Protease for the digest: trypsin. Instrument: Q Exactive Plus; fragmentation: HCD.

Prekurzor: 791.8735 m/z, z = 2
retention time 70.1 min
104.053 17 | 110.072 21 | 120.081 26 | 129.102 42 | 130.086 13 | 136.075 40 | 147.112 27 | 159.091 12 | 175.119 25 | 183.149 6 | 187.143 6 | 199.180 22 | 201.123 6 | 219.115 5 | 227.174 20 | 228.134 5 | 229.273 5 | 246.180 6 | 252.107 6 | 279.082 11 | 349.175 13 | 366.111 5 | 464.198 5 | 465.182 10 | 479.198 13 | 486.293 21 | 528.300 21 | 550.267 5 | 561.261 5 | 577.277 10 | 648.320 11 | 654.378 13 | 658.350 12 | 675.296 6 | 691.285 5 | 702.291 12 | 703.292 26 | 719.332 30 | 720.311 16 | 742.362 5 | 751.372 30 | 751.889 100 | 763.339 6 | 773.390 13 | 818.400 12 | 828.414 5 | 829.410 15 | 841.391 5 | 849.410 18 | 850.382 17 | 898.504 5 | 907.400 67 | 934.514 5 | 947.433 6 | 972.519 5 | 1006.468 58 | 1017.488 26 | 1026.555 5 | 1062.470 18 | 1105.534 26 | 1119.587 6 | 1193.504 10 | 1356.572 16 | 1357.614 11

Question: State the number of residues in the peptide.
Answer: It contains 14 residues.

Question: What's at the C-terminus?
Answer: That is arginine (R).

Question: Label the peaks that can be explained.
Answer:
175.119  y1
561.261  y5
719.332  y7
818.400  y8
947.433  y9
1062.470  y10
1193.504  y11
1356.572  y12
227.174  b2
199.180  a2
104.053  M immonium
136.075  Y immonium

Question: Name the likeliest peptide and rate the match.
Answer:
* LIYMDEVGTPDSSR [confident, 99%]

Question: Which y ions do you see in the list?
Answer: y1, y5, y7, y8, y9, y10, y11 and y12.

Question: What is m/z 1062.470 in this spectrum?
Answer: The peak at m/z 1062.470 belongs to y10, i.e. the last 10 residues (DEVGTPDSSR), charge 1+.

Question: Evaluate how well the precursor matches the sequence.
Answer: Using the theoretical m/z of 791.8745, one obtains an error of -1.3 ppm.